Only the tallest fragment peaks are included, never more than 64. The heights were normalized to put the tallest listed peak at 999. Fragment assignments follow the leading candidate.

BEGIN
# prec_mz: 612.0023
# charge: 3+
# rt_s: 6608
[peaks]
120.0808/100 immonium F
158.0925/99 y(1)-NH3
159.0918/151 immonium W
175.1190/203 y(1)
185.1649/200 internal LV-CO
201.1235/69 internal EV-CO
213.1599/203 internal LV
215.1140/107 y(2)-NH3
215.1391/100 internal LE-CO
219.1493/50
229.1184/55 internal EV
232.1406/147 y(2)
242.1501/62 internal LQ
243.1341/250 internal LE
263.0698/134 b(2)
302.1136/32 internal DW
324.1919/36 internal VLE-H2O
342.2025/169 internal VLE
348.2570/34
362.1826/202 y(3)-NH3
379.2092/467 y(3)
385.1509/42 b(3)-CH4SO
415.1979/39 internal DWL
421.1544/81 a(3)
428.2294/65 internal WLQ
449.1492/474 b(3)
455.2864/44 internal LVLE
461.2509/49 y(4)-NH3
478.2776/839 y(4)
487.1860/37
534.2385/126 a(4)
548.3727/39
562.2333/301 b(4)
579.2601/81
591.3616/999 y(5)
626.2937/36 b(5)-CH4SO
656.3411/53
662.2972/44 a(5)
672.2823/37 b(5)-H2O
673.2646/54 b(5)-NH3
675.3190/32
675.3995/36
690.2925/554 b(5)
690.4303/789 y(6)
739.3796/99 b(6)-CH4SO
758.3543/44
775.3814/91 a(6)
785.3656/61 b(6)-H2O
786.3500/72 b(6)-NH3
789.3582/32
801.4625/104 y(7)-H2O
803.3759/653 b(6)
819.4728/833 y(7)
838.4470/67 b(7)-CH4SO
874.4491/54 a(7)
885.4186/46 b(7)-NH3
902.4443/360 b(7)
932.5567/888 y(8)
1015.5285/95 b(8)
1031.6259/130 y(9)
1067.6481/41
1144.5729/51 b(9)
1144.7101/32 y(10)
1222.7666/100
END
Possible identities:
1. M(ox)DWLQLVLEVLVFGR 99%
Molecular formula: C86H136N20O22S; Calculated monoisotopic mass: 1832.9859 Da; Precursor mass error: -0.4 ppm; Explained intensity: 95%; Cleavages seen: 13 of 14; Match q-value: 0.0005; From protein: Spectrin beta chain, non-erythrocytic 2 (Sptbn2, Q9QWN8); Observed mass: 1832.985 Da

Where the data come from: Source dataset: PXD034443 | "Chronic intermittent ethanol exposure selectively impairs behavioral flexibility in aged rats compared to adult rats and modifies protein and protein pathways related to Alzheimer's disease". Organism of origin: Rattus norvegicus. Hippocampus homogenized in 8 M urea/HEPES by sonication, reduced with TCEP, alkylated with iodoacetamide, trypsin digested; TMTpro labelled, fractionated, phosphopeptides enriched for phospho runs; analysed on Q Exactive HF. Experimental condition: material: hippocampus; time: young adult (8 weeks old at start); tmt mix: ethanol gavage and water gavage rats; fraction: 2. Peptides were produced with trypsin as the protease. Recorded on Q Exactive HF.